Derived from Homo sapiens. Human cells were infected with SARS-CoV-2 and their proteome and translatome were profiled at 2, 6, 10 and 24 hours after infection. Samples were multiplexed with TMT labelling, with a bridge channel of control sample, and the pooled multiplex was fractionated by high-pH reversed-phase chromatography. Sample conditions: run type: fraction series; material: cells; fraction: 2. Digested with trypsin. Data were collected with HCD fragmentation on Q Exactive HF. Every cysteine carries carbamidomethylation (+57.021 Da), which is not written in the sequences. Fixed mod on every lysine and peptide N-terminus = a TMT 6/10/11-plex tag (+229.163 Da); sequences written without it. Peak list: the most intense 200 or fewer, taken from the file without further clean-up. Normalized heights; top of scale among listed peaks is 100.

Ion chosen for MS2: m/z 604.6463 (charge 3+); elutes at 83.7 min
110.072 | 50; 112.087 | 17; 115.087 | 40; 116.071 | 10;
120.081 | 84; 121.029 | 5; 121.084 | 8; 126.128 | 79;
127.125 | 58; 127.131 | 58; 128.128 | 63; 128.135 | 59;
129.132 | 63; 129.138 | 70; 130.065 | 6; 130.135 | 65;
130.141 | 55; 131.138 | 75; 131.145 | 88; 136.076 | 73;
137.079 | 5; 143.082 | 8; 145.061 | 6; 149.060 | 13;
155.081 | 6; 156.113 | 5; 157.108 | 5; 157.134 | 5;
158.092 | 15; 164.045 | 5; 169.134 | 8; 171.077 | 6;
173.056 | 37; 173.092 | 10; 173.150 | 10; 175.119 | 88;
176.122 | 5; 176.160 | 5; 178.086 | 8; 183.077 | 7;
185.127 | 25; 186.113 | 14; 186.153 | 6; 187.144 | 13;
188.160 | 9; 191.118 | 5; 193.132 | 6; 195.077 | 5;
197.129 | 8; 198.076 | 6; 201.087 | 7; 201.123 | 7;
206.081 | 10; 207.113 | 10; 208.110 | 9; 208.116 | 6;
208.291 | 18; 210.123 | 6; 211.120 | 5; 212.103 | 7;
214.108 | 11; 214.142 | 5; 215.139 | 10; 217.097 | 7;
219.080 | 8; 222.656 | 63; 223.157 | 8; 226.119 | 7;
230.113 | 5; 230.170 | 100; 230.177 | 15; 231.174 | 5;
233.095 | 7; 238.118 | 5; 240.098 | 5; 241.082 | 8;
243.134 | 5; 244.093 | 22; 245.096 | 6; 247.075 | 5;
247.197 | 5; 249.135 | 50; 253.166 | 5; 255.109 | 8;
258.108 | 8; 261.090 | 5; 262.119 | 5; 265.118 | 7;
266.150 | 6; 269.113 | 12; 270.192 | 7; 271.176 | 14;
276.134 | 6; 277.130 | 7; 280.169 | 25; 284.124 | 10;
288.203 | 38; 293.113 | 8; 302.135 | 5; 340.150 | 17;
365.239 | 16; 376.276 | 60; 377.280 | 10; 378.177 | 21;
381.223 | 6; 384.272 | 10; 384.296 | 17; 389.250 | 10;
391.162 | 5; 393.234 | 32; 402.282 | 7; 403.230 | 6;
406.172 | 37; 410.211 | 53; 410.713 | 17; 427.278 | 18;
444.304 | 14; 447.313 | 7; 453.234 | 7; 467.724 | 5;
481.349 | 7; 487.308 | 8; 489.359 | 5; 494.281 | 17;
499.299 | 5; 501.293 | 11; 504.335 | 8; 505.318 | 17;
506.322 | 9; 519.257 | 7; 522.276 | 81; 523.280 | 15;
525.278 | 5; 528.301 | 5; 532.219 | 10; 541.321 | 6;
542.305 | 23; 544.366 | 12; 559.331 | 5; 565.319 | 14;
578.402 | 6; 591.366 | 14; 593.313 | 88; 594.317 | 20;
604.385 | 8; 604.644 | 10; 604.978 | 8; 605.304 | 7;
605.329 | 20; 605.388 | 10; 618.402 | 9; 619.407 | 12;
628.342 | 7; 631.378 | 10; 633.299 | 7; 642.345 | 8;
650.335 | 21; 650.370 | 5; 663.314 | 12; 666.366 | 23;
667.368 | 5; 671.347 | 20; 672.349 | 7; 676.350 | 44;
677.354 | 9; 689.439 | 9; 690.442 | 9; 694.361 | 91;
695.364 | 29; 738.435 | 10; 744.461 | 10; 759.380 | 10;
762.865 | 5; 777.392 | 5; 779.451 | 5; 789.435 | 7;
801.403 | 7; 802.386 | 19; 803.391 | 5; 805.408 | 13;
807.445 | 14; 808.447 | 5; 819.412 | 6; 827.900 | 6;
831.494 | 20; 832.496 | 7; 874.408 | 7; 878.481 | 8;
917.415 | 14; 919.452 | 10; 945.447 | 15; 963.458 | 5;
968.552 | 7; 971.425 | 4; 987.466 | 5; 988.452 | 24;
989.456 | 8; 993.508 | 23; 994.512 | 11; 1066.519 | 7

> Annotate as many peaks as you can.
112.087 Imm-R-NH3 | 126.128 tag reporter | 127.125 tag reporter | 127.131 tag reporter | 128.128 tag reporter | 128.135 tag reporter | 129.132 tag reporter | 129.138 tag reporter | 130.135 tag reporter | 130.141 tag reporter | 131.138 tag reporter | 131.145 tag reporter | 136.076 Imm-Y | 137.079 Imm-Y isotope | 155.081 int. AT-H2O | 157.108 y1-H2O | 157.134 int. IA-CO | 158.092 y1-NH3 | 173.092 int. AT | 175.119 y1 | 176.122 y1 isotope | 183.077 int. EA-H2O | 185.127 int. IA | 187.144 int. TI-CO | 197.129 int. TI-H2O | 201.087 int. EA | 214.142 y3-NH3(2+) | 215.139 int. TI | 219.080 int. DM-CO | 222.656 y3(2+) | 223.157 y3(2+) isotope | 230.170 cleaved tag | 231.174 cleaved tag isotope | 233.095 int. ME-CO | 247.075 int. DM | 261.090 int. ME | 270.192 y2-H2O | 271.176 y2-NH3 | 280.169 y4(2+) | 284.124 int. EAT-H2O | 288.203 y2 | 302.135 int. EAT | 365.239 a1 | 393.234 b1 | 410.211 y6(2+) | 410.713 y6(2+) isotope | 427.278 y3-NH3 | 444.304 y3 | 467.724 y7(2+) | 494.281 a2 | 522.276 b2 | 523.280 b2 isotope | 532.219 int. MEDR | 541.321 y4-H2O | 542.305 y4-NH3 | 559.331 y4 | 565.319 a3 | 593.313 b3 | 594.317 b3 isotope | 604.644 parent(3+) | 604.978 parent(3+) isotope | 666.366 a4 | 667.368 a4 isotope | 671.347 y5-NH3 | 672.349 y5-NH3 isotope | 676.350 b4-H2O | 677.354 b4-H2O isotope | 694.361 b4 | 695.364 b4 isotope | 762.865 b11(2+) | 779.451 a5 | 789.435 b5-H2O | 801.403 y6-H2O | 802.386 y6-NH3 | 803.391 y6-NH3 isotope | 807.445 b5 | 808.447 b5 isotope | 819.412 y6 | 878.481 b6 | 917.415 y7-NH3 | 987.466 y8-H2O | 988.452 y8-NH3 | 989.456 y8-NH3 isotope | 993.508 b7 | 994.512 b7 isotope

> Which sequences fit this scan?
YEATIADMEDRLR
Confidence: 0.99
Lower-ranked matches: none

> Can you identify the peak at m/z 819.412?
The peak at m/z 819.412 belongs to y6, i.e. the last 6 residues (MEDRLR), charge 1+.

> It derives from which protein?
Myosin-14 (MYH14, Q7Z406), residues 1049 to 1061.

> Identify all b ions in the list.
b1, b2, b3, b4, b5, b6, b7 and b11.